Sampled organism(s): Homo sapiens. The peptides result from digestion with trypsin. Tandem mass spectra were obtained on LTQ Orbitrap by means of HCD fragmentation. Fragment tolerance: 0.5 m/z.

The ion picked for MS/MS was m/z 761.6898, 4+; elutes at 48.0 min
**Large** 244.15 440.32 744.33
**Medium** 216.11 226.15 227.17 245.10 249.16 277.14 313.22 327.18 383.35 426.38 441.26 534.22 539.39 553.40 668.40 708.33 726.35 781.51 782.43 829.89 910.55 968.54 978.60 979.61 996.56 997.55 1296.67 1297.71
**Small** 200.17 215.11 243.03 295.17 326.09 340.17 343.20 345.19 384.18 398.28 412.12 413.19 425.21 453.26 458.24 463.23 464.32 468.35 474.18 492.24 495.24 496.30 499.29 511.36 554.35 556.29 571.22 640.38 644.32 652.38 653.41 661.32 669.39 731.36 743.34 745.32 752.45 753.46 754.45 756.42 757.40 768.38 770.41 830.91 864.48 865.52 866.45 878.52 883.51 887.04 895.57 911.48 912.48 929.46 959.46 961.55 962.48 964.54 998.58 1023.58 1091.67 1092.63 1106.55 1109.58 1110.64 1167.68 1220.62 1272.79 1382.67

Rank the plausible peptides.
AKLIILENTIYLFSKEGSIEIDIPVPK
Probability: 0.99
Alternatives: none close

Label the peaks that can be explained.
b2+ 200.17, y2-H2O+ 226.15, y2+ 244.15, y5++ 277.14, b3-H2O+ 295.17, b3+ 313.22, y3+ 343.20, a4+ 398.28, b4+ 426.38, y4+ 440.32, y4+ 13C 441.26, a5+ 511.36, b5+ 539.39, y5+ 553.40, y5+ 13C 554.35, b6+ 652.38, y6+ 668.40, y6+ 13C 669.39, y14++ 756.42, p-H2O++++ 757.40, y7+ or b7+ 781.51, b15-H2O++ 865.52, b8-NH3+ 878.52, b8+ 895.57, y8+ 910.55, y8+ 13C 911.48, b9-H2O+ 978.60, b9+ 996.56, b9+ 13C 997.55, y9+ 1023.58, b10-H2O+ 1091.67, b10+ 1109.58, y10+ 1110.64, y11+ 1167.68, b11+ 1272.79, y12+ 1296.67, y12+ 13C 1297.71

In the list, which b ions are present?
b2, b3, b4, b5, b6, b8, b9, b10 and b11.

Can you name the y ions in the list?
y2, y3, y4, y5, y6, y8, y9, y10, y11, y12 and y14.